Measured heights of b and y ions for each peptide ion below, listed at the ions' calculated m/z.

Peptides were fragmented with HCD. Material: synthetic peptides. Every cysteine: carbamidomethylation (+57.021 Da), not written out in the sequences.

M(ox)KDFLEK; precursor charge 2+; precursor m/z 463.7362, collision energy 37
147.113, int 100 y1
276.155, int 48 y2
389.239, int 31 y3
390.219, int 10 y6^2+
391.165, int 25 b3
536.308, int 40 y4
538.233, int 23 b4
651.335, int 71 y5
779.430, int 13 y6

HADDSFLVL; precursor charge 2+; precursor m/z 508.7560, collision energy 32
132.102, int 27 y1
209.103, int 11 b2
231.170, int 26 y2
324.130, int 4 b3
439.157, int 11 b4
526.189, int 23 b5
673.258, int 100 b6
786.342, int 93 b7
885.410, int 8 b8

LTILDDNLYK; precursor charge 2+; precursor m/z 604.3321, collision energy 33
147.113, int 10 y1
215.139, int 47 b2
310.176, int 18 y2
328.223, int 5 b3
423.260, int 9 y3
440.724, int 1 y7^2+
537.303, int 28 y4
652.330, int 40 y5
767.357, int 89 y6
785.404, int 1 b7
880.441, int 100 y7
993.525, int 50 y8
1094.573, int 17 y9

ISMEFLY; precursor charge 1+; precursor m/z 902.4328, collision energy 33
182.081, int 18 y1
201.123, int 41 b2
295.165, int 40 y2
332.164, int 21 b3
461.206, int 100 b4
608.275, int 58 b5
721.359, int 7 b6

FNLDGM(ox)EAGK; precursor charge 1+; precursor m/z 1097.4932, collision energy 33
147.113, int 8 y1
204.134, int 26 y2
262.119, int 75 b2
275.171, int 66 y3
375.203, int 21 b3
404.214, int 69 y4
490.230, int 23 b4
547.251, int 11 b5
551.249, int 25 y5
608.271, int 100 y6
694.286, int 16 b6
723.298, int 36 y7
823.329, int 15 b7
836.382, int 26 y8
894.366, int 7 b8
950.425, int 8 y9

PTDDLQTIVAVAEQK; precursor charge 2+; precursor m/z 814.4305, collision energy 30
147.113, int 16 y1
199.108, int 29 b2
275.171, int 32 y2
314.135, int 23 b3
404.214, int 16 y3
429.162, int 100 b4
475.251, int 71 y4
542.246, int 42 b5
574.320, int 35 y5
645.357, int 52 y6
670.304, int 35 b6
744.425, int 68 y7
771.352, int 16 b7
857.509, int 35 y8
884.436, int 13 b8
958.557, int 81 y9
983.504, int 13 b9
1054.542, int 19 b10
1086.615, int 68 y10
1153.610, int 6 b11
1199.699, int 26 y11
1314.726, int 16 y12
1429.753, int 23 y13
1530.801, int 13 y14

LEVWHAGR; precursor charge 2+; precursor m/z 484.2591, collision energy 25
175.119, int 3 y1
220.622, int 7 y4^2+
232.140, int 9 y2
243.134, int 88 b2
303.178, int 24 y3
313.662, int 22 y5^2+
342.202, int 30 b3
363.196, int 100 y6^2+
427.717, int 35 y7^2+
440.236, int 62 y4
528.282, int 7 b4
626.316, int 84 y5
665.341, int 7 b5
725.384, int 68 y6
736.378, int 2 b6
854.427, int 15 y7